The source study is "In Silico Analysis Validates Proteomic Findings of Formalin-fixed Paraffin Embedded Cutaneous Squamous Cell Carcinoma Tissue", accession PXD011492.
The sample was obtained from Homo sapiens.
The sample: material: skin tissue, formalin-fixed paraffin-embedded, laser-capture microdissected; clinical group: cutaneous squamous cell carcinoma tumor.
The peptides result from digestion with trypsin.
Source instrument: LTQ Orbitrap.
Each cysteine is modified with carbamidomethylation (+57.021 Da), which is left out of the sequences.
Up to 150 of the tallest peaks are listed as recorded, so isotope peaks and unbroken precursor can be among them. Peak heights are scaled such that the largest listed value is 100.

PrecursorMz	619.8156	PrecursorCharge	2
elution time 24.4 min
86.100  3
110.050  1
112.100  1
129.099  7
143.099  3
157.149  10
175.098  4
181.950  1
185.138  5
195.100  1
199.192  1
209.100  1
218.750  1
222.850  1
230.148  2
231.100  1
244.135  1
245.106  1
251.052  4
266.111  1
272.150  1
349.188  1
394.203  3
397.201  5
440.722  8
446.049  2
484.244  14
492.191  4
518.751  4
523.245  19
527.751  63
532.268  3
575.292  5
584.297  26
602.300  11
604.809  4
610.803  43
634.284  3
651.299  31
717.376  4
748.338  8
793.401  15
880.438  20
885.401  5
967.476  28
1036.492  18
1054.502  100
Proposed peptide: ALSSSK(me)QSSSSR (90%)
Modifications: methylation on K6; Molecular formula: C48H87N17O21; Precursor mass error: -7.7 ppm; Bonds covered: 8 of 11; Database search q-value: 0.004; Protein match: Activated RNA polymerase II transcriptional coactivator p15 (SUB1, P53999); Residues: 48-59; Protein's organism: Homo sapiens; Observed mass: 1237.617 Da
Fragment assignments: y10 = 1054.502, y10++ = 527.751, precursor-H2O++ = 610.803, y6 = 651.299, y9 = 967.476, y11++ = 584.297, y8 = 880.438, y5 = 523.245, y10-H2O = 1036.492, y7 = 793.401, y9++ = 484.244, y8++ = 440.722, y7++ = 397.201, y11-H2O++ = 575.292, y10-H2O++ = 518.751, y6-NH3 = 634.284, internal-SK(me) = 230.148, y3 = 349.188, y2-H2O = 244.135